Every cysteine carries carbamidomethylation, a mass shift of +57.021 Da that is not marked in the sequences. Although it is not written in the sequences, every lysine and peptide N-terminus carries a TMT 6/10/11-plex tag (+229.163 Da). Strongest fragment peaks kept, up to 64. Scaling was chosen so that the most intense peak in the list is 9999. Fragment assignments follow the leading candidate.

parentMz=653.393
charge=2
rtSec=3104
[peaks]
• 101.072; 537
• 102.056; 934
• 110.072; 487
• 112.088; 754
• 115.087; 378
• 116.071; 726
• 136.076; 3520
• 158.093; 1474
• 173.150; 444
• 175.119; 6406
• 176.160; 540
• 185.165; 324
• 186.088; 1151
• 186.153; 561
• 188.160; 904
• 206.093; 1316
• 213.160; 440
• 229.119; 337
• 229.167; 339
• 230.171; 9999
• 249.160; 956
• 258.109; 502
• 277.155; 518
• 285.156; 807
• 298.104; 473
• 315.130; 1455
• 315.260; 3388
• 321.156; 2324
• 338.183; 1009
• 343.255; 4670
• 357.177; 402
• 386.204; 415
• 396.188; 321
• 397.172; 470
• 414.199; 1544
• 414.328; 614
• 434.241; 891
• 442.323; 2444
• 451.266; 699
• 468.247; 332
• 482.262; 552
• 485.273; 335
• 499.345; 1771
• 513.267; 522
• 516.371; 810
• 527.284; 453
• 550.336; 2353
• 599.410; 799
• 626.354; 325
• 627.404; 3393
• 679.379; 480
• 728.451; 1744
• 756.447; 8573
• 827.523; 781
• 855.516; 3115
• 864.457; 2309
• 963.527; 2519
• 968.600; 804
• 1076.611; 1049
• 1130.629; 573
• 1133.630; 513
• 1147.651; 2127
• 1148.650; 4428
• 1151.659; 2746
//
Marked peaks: 101.07 (Imm-Q), 102.06 (Imm-E), 112.09 (Imm-R-NH3), 136.08 (Imm-Y), 158.09 (y1-NH3), 175.12 (y1), 185.17 (VL-CO internal), 186.09 (GQ internal), 213.16 (VL internal), 229.12 (EV internal), 230.17 (intact tag), 249.16 (LY-CO internal), 258.11 (QE internal), 277.16 (LY internal), 285.16 (VGQ internal), 315.13 (GQE internal), 315.26 (a1), 321.16 (y2-NH3), 338.18 (y2), 343.26 (b1), 357.18 (QEV internal), 414.20 (VGQE internal), 414.33 (a2), 434.24 (y3-NH3), 442.32 (b2), 451.27 (y3), 482.26 (y8^2+), 499.35 (b3), 550.34 (y4), 599.41 (a4), 627.40 (b4), 679.38 (y5), 728.45 (a5), 756.45 (b5), 827.52 (a6), 855.52 (b6), 864.46 (y7), 963.53 (y8), 968.60 (b7)
Peptide: LVGQEVLYR [0.99]
Modified residues: only the fixed ones
Elemental formula: C57[13C]4H101N14[15N]O16
Bonds covered: 8 of 8
Source protein: Phospholipase A and acyltransferase 3 (Plaat3, Q8R3U1)
Location: 99-107
Protein's organism: Mus musculus
Order not fixed by the main ion series: none

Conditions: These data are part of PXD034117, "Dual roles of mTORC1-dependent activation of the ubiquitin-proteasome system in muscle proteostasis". Biological source: Mus musculus. Sample conditions: material: skeletal muscle. Protein digestion was performed with trypsin. Note that the instrument was Q Exactive HF.